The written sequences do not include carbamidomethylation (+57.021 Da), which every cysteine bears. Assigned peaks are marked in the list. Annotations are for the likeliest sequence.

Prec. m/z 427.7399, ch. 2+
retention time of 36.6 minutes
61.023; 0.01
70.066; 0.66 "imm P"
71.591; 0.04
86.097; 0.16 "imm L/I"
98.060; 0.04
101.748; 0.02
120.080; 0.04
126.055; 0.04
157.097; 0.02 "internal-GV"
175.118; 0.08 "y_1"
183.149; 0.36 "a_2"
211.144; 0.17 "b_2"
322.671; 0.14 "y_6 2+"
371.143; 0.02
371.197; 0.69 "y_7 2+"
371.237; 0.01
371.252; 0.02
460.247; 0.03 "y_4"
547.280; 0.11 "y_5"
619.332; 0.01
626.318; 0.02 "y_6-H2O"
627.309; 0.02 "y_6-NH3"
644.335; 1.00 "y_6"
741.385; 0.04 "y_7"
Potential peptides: {"LPPSGVER": "99%"}
Precursor mass error: -0.6 ppm | Share of listed intensity explained: 94% | Backbone bonds with an ion: 5 of 7 | Observed mass: 853.465 Da

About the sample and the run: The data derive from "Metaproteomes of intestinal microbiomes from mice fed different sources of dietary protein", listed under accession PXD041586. The sample was digested using trypsin. Data were collected with HCD fragmentation on Q Exactive HF.